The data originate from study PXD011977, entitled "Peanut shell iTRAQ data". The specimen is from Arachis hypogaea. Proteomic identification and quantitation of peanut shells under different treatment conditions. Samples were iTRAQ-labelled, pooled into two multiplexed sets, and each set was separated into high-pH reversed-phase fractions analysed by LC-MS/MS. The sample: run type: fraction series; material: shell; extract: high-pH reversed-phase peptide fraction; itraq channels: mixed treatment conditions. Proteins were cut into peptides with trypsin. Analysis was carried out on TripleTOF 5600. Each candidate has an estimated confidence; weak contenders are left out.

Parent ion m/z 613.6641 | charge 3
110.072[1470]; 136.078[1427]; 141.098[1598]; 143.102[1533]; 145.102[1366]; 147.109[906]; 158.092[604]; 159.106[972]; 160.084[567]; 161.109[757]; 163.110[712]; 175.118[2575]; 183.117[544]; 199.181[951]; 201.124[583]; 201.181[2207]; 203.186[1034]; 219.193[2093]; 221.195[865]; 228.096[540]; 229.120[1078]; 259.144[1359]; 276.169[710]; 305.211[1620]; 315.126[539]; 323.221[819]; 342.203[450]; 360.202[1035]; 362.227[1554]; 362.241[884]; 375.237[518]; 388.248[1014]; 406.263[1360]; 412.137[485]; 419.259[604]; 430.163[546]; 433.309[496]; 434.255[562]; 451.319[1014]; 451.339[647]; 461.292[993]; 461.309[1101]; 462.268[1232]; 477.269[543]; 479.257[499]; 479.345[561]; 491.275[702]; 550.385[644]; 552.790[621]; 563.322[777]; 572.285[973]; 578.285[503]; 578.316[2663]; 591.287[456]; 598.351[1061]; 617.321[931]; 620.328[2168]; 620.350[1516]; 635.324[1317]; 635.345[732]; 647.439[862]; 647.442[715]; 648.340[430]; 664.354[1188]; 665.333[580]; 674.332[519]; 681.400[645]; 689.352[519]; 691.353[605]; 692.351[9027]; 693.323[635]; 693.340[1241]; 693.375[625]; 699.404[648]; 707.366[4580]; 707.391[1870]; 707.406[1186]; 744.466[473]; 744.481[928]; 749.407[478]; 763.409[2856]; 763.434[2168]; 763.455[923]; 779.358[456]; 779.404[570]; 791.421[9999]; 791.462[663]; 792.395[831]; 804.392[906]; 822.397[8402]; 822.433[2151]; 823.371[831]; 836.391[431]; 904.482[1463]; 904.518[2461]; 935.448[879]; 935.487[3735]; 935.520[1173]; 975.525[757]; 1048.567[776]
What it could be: {"[+304.2054]-ENSRSGLPPHGVER": "90%"}
Precursor mass error: +0.2 ppm; Intensity explained: 21%; Neutral mass: 1837.970 Da; Residues the ladder does not order: N2-S3, S5-G6, P8-E13
Peak assignments:
110.072	imm H
158.092	y1-NH3+
175.118	y1+
305.211	intact tag
406.263	a1+
434.255	b1+
617.321	b3-H2O+
635.324	b3+
763.434	a4+
791.421	b4+
935.487	b6+
1048.567	b7+